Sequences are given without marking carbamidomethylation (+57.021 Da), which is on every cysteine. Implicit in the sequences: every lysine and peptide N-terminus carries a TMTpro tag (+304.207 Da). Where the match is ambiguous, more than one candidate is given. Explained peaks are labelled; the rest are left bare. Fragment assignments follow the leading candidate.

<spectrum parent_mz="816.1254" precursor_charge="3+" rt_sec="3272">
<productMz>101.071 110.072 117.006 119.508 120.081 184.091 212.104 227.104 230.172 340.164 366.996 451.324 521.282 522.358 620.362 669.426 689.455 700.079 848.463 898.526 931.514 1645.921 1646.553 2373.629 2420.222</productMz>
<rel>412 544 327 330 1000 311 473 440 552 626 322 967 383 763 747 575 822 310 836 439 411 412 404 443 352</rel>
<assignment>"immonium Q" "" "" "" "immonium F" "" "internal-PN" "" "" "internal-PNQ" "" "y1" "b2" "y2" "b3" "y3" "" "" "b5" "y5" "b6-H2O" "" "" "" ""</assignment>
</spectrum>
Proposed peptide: DTVLDTFPNQLTQFAK, probability 90%
Mods: only the fixed ones | Chemical formula: C99[13C]14H178N22[15N]4O33 | Bonds covered: 7 of 15 | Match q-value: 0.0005 | Organism: Mus musculus | Observed mass: 2445.354 Da | Order not shown by the fragments: D1-T2, L4-D5, T6-L11, T12-Q13

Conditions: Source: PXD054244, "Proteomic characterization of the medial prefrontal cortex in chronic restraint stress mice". The sample was prepared from Mus musculus. The sample: material: medial prefrontal cortex. Protease for the digest: trypsin. Spectra were acquired on Orbitrap Fusion Lumos.